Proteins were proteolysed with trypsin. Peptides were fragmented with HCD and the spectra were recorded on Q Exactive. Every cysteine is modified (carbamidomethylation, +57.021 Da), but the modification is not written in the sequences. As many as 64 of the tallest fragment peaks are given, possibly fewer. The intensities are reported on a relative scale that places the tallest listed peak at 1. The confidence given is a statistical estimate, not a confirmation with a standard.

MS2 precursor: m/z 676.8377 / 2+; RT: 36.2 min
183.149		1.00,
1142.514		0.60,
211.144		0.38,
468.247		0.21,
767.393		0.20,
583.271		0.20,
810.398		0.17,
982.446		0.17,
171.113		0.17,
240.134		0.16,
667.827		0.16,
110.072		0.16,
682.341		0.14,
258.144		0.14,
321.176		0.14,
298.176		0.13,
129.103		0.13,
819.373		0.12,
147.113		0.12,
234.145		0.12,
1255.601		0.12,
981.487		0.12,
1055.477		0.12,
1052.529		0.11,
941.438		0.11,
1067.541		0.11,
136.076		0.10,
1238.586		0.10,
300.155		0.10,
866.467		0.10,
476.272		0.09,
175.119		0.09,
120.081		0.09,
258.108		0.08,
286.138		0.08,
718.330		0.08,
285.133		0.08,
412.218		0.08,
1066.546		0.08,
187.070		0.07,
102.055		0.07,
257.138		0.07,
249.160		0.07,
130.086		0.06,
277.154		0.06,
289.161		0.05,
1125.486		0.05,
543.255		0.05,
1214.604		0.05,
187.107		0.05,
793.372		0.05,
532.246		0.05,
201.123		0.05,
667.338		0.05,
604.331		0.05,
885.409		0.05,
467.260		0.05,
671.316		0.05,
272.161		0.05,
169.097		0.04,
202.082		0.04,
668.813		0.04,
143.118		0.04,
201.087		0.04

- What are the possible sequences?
  VSALYTWQDNR [very likely, 90%]

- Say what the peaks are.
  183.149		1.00 ?,
1142.514		0.60 ?,
211.144		0.38 ?,
468.247		0.21 ?,
767.393		0.20 ?,
583.271		0.20 ?,
810.398		0.17 ?,
982.446		0.17 y7,
171.113		0.17 ?,
240.134		0.16 b3-H2O,
667.827		0.16 precursor-H2O++,
110.072		0.16 ?,
682.341		0.14 ?,
258.144		0.14 b3,
321.176		0.14 ?,
298.176		0.13 ?,
129.103		0.13 ?,
819.373		0.12 y6,
147.113		0.12 ?,
234.145		0.12 ?,
1255.601		0.12 ?,
981.487		0.12 ?,
1055.477		0.12 ?,
1052.529		0.11 ?,
941.438		0.11 ?,
1067.541		0.11 ?,
136.076		0.10 imm(Y),
1238.586		0.10 ?,
300.155		0.10 ?,
866.467		0.10 ?,
476.272		0.09 ?,
175.119		0.09 y1,
120.081		0.09 ?,
258.108		0.08 ?,
286.138		0.08 ?,
718.330		0.08 y5,
285.133		0.08 ?,
412.218		0.08 ?,
1066.546		0.08 ?,
187.070		0.07 ?,
102.055		0.07 ?,
257.138		0.07 ?,
249.160		0.07 ?,
130.086		0.06 ?,
277.154		0.06 ?,
289.161		0.05 y2,
1125.486		0.05 ?,
543.255		0.05 ?,
1214.604		0.05 ?,
187.107		0.05 b2,
793.372		0.05 ?,
532.246		0.05 y4,
201.123		0.05 ?,
667.338		0.05 ?,
604.331		0.05 ?,
885.409		0.05 ?,
467.260		0.05 ?,
671.316		0.05 ?,
272.161		0.05 ?,
169.097		0.04 b2-H2O,
202.082		0.04 ?,
668.813		0.04 ?,
143.118		0.04 ?,
201.087		0.04 ?
Further peaks fit a co-eluting peptide: LGEADVYQSIEK/2 at m/z 676.34, with 147.113 (y1), 171.113 (b2), 300.155 (b3), 476.272 (y4), 604.331 (y5), 767.393 (y6), 981.487 (y8), 1052.529 (y9), 1238.586 (y11)